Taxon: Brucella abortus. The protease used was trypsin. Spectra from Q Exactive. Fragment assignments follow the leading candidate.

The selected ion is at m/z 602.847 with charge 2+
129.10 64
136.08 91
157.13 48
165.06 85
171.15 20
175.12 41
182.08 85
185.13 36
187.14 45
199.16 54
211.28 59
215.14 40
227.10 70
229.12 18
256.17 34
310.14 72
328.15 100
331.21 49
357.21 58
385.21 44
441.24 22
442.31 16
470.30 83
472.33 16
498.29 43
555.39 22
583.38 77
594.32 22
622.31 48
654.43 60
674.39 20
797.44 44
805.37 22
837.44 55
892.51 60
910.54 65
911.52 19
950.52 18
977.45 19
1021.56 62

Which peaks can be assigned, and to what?
y1: 182.08
y5: 622.31
b3: 357.21
b4: 470.30
b5: 583.38
b8-H2O: 892.51
a5: 555.39
internal PET-H2O: 310.14
internal PET: 328.15
internal LPET: 441.24
imm(Y): 136.08

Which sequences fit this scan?
LKDILPETLY
Reliability: 99%